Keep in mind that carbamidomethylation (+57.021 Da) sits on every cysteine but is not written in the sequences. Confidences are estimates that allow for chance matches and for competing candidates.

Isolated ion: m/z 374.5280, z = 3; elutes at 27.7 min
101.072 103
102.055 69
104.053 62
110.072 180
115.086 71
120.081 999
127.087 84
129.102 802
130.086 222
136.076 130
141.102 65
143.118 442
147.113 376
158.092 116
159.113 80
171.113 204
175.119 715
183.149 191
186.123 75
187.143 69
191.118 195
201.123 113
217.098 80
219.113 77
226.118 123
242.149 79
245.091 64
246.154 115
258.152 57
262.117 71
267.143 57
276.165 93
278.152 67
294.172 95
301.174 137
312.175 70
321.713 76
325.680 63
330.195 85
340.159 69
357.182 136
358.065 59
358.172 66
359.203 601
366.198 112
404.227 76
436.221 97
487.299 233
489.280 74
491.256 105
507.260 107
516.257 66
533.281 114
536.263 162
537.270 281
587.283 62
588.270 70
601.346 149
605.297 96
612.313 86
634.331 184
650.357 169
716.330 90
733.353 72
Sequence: AVAFQNSQTR
Estimated probability: 0.99
PTMs: none
Intensity explained: 34%
Bonds covered: 8 of 9
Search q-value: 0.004
Species: Mus musculus
Precursor neutral mass: 1120.562 Da
Order not fixed by the main ion series: A1-V2
Annotated peaks: imm Q = 101.072 | imm F = 120.081 | a2 = 143.118 | y1-17 = 158.092 | b2 = 171.113 | y1 = 175.119 | b3 = 242.149 | y2-18 = 258.152 | y2 = 276.165 | y6-18^2 = 358.172 | y3 = 404.227 | y4 = 491.256 | y5-18 = 587.283 | y5-17 = 588.270 | y5 = 605.297 | y6-17 = 716.330 | y6 = 733.353

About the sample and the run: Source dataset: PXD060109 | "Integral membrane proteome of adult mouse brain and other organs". Biological source: Mus musculus. Protein digestion was performed with trypsin.